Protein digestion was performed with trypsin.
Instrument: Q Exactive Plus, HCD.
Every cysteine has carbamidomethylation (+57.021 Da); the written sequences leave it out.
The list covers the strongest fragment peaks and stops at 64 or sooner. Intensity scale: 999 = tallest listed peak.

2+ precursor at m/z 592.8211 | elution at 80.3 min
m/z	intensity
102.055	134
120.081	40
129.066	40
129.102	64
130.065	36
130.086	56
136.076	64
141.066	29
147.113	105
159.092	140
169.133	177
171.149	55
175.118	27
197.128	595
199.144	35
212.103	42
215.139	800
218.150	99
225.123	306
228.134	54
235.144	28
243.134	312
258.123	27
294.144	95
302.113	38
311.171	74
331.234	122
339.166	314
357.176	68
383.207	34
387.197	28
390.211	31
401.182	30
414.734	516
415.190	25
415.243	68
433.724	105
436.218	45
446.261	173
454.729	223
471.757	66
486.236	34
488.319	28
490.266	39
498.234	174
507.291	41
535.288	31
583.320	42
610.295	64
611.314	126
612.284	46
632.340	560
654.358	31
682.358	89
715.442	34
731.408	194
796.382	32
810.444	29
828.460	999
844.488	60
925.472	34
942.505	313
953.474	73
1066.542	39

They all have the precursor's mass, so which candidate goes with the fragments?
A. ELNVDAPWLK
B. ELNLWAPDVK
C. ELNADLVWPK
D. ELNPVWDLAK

Answer: D (ELNPVWDLAK).

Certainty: 99%
Matched peaks:
y7 828.460
a2 215.139
internal PV 197.128
y5 632.340
y7(2+) 414.734
b3-H2O 339.166
y8 942.505
b2 243.134
b2-H2O 225.123
y6 731.408
internal PV-CO 169.133
internal PVWD 498.234
y4 446.261
immonium W 159.092
a1 102.055
internal PVWDL 611.314
y3 331.234
y1 147.113
y2 218.150
internal PVWDLA 682.358
internal NPV 311.171
b3 357.176
y8(2+) 471.757
y1-H2O 129.102
y1-NH3 130.086
internal LN 228.134
b4-H2O 436.218
internal NP 212.103
internal WD 302.113
internal PVW 383.207
y8-NH3 925.472
internal WDLA 486.236
b5-H2O 535.288
internal VWD 401.182
y7-H2O 810.444